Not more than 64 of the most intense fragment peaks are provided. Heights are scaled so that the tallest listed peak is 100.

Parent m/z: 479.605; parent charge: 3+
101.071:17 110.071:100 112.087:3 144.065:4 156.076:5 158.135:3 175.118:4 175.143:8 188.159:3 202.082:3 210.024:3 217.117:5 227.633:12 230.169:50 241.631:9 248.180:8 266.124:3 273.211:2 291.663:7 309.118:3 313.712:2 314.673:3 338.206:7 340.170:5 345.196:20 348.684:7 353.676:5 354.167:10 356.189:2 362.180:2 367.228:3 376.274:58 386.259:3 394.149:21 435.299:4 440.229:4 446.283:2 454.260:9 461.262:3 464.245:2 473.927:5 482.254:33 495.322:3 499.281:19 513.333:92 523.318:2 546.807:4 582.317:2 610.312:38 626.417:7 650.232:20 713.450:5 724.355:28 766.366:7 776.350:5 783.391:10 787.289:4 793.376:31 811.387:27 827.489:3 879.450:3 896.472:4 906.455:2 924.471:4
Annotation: 376.274 [y1 +K(+229.16)]; 513.333 [y2 +H]; 626.417 [y3 +L]; 313.712 [y3++]; 713.450 [y4 +S]; 827.489 [y5 +N]; 546.807 [y7++ +HQ]; 345.196 [b1 +(+229.16)-D]; 482.254 [b2 +H]; 241.631 [b2++]; 610.312 [b3 +Q]; 724.355 [b4 +N]; 811.387 [b5 +S]; 924.471 [b6 +L]; 495.322 [y2-H2O]; 464.245 [b2-H2O]; 353.676 [b4-H2O++]; 354.167 [b4-NH3++]; 793.376 [b5-H2O]; 906.455 [b6-H2O]; 454.260 [a2]; 582.317 [a3]; 783.391 [a5]; 896.472 [a6]; 473.927 [p-NH3+++]; 202.082 [int NS]; 266.124 [int HQ]; 101.071 [immonium Q]; 110.071 [immonium H]; 230.169 [whole tag]
Candidate: (+229.16)-DHQNSLHK(+229.16)
Confidence in the match: 99%
Elemental formula: C56[13C]8H103N17[15N]2O18; Monoisotopic mass: 1435.7938 Da; Bond coverage: 7 of 7; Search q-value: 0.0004; Protein match: Sorting nexin-8 (NEMVEDRAFT_v1g248001, A7SXR2); Taxon: Nematostella vectensis; Order not fixed by the main ion series: none

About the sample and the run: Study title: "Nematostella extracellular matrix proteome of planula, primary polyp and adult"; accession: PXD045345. Species sampled: Nematostella vectensis. Recorded for this sample: material: decellularized mesoglea (extracellular matrix). Proteins were digested with trypsin. Data acquired on Q Exactive.